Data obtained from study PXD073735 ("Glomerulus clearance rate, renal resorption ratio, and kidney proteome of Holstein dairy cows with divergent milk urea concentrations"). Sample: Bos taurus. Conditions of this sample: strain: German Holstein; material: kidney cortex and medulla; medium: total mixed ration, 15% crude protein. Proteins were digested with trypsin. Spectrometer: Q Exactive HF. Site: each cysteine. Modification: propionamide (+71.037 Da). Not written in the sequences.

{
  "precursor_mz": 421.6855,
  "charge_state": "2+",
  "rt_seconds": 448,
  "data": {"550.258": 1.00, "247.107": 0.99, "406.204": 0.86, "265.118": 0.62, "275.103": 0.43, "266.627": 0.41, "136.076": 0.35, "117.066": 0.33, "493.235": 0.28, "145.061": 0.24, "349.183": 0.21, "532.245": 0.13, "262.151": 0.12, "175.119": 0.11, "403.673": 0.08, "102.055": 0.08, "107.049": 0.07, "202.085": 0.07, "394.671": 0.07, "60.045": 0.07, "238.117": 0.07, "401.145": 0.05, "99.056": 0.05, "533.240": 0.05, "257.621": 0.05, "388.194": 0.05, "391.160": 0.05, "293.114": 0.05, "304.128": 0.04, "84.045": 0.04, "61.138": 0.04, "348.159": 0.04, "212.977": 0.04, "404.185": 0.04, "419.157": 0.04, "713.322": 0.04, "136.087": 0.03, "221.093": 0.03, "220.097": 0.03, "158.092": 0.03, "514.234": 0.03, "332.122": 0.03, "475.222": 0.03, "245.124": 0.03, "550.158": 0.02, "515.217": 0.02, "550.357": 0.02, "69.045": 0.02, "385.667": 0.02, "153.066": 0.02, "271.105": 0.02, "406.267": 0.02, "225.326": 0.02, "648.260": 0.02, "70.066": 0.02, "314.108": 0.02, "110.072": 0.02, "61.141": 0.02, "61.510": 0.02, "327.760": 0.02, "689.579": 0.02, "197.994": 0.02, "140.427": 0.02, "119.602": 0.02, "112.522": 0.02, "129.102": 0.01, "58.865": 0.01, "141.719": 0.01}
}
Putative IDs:
- EYGSGSSR | confident, 99%
Mods: none
Elemental formula: C33H51N11O15
Calculated monoisotopic mass: 841.3566 Da
Matched intensity: 72%
From protein: Cytoplasmic aconitate hydratase (ACO1, Q0VCU1)
Residues: 773-780
Order not shown by the fragments: none
Assigned peaks: y1 at 175.119, y2 at 262.151, y3 at 349.183, y4 at 406.204, y5 at 493.235, y6 at 550.258, y7 at 713.322, b2 at 293.114, y1-NH3 at 158.092, y2-NH3 at 245.124, y4-H2O at 388.194, y5-H2O at 475.222, y5-H2O++ at 238.117, y6-H2O at 532.245, y6-H2O++ at 266.627, y7-H2O++ at 348.159, b2-H2O at 275.103, b3-H2O at 332.122, b4-H2O at 419.157, a1 at 102.055, a2 at 265.118, internal GS-CO at 117.066, internal GS at 145.061, internal YG at 221.093, S immonium at 60.045, E-H2O immonium at 84.045, Y immonium at 136.076